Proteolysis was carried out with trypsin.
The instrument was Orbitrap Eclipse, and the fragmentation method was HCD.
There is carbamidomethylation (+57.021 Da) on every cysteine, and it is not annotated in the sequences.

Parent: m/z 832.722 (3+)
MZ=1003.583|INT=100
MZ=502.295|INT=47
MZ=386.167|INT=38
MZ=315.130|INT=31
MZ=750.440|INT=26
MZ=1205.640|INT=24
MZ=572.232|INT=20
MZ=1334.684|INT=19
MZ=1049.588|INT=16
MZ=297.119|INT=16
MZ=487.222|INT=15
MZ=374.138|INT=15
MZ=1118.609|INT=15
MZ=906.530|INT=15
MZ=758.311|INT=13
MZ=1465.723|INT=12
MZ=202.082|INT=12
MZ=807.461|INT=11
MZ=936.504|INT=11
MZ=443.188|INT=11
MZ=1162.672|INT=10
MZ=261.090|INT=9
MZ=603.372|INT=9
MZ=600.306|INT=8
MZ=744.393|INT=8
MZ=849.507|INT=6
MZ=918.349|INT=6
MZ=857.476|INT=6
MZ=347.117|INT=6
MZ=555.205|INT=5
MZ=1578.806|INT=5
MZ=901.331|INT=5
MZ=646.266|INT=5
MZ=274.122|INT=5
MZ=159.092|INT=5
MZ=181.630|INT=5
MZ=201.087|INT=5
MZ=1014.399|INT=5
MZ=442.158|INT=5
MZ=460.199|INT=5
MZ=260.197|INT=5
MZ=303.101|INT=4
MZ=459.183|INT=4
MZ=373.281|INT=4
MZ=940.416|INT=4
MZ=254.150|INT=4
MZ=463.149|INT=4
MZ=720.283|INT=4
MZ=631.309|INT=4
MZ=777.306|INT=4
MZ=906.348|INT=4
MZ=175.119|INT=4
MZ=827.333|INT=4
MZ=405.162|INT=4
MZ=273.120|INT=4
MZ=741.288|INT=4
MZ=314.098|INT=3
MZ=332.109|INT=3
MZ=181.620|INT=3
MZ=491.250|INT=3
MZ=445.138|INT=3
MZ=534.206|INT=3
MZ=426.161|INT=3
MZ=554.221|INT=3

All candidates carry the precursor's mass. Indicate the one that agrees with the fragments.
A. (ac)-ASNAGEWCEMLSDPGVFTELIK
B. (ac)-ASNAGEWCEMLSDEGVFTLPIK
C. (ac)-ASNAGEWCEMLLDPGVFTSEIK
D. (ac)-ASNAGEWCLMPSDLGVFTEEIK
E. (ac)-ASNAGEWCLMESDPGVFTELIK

(E)

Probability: 99%
Fragment assignments:
mz,ion
159.09,imm. W
201.09,b2+
202.08,int. SN
254.15,int. PGV
260.20,y2+
261.09,int. ME
273.12,int. SNA
274.12,int. CL
297.12,b3-H2O+
314.10,int. ESD-H2O
315.13,b3+
332.11,int. ESD
347.12,int. WC
373.28,y3+
386.17,b4+
405.16,int. CLM
426.16,b5-NH3+
443.19,b5+
460.20,int. WCL
463.15,int. MESD
491.25,int. FTEL
502.30,y9++
534.21,int. CLME
554.22,b6-H2O+
555.21,b6-NH3+
572.23,b6+
603.37,y5+
631.31,int. PGVFTE
741.29,b7-NH3+
750.44,y6+
758.31,b7+
849.51,y7+
906.53,y8+
918.35,b8+
1003.58,y9+
1014.40,b9-NH3+
1118.61,y10+
1205.64,y11+
1334.68,y12+
1465.72,y13+
1578.81,y14+